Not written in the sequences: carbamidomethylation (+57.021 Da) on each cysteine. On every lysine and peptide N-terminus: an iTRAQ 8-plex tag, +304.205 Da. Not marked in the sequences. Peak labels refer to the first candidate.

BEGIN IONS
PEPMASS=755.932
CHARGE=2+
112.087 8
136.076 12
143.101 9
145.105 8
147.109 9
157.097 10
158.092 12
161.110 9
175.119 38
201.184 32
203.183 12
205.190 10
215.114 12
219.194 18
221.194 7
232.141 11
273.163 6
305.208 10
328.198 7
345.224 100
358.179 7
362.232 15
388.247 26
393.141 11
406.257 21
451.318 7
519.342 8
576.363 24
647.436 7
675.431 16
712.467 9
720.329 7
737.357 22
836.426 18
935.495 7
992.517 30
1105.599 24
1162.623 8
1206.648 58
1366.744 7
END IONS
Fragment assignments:
345.224 y3
175.119 y1
992.517 y10
1105.599 y11
576.363 b3
737.357 y7
406.257 b1
836.426 y8
675.431 b4
136.076 imm Y
158.092 y1-NH3
215.114 y2-NH3
232.141 y2
393.141 int GYGD
157.097 int GV
112.087 imm R-NH3
519.342 b2
647.436 a4
328.198 y3-NH3
935.495 y9
720.329 y7-NH3
Leading candidate: TLGVVGYGDIGR, probability 99%
PTMs: only the fixed ones | Molecular formula: C60[13C]7H111N18[15N]O20 | Share of listed intensity explained: 60% | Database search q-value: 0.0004 | Source protein: 2-hydroxyacid dehydrogenase (PHATRDRAFT_48946, B7G8Z0) | Position in protein: 235-246 | Taxon: Phaeodactylum tricornutum | Order taken from the database: G6-D9

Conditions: The analysed material came from Phaeodactylum tricornutum. Conditions of this sample: material: cells. Enzyme used for proteolysis: trypsin. Tandem mass spectra were obtained on LTQ Orbitrap Velos.